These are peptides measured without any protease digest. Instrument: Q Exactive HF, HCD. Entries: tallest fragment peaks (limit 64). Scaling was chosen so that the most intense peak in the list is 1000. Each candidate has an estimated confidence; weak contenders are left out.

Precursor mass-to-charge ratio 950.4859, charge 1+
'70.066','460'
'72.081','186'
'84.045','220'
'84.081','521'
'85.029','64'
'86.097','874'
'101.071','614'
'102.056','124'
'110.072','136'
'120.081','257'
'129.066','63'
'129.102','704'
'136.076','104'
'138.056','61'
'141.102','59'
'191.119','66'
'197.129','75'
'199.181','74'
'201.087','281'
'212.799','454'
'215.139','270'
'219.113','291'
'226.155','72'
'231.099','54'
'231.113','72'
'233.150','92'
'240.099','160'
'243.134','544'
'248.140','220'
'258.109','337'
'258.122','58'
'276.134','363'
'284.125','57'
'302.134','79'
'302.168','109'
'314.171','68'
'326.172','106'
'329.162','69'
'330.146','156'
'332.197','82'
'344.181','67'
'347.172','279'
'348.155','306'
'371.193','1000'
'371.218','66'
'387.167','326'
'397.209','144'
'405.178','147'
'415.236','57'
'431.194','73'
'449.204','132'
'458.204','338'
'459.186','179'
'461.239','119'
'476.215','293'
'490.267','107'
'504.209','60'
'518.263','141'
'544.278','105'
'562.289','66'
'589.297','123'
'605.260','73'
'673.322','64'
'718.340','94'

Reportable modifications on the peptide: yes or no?
None to report.

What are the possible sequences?
IEQFAETL 0.95

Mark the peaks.
E-18 immonium	84.045
L/I immonium	86.097
Q immonium	101.071
E immonium	102.056
F immonium	120.081
a_2	215.139
y_2	233.150
b_2	243.134
int(AET-18)	284.125
int(AET)	302.134
int(FAE-18)	330.146
y_3-18	344.181
int(QFA)	347.172
int(FAE)	348.155
b_3	371.193
int(EQF-18)	387.167
int(EQF)	405.178
int(FAET)	449.204
int(EQFA)	476.215
a_4	490.267
b_4	518.263
y_5-18	562.289
b_5	589.297
b_6	718.340

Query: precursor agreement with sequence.
Computed m/z 950.4829, giving +3.1 ppm error.

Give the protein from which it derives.
Polyadenylate-binding protein-interacting protein 1 (PAIP1, Q9H074), residues 180 to 187.

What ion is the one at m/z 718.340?
m/z 718.340 is assigned as b_6, that is, the first 6 residues (IEQFAE), charge 1+.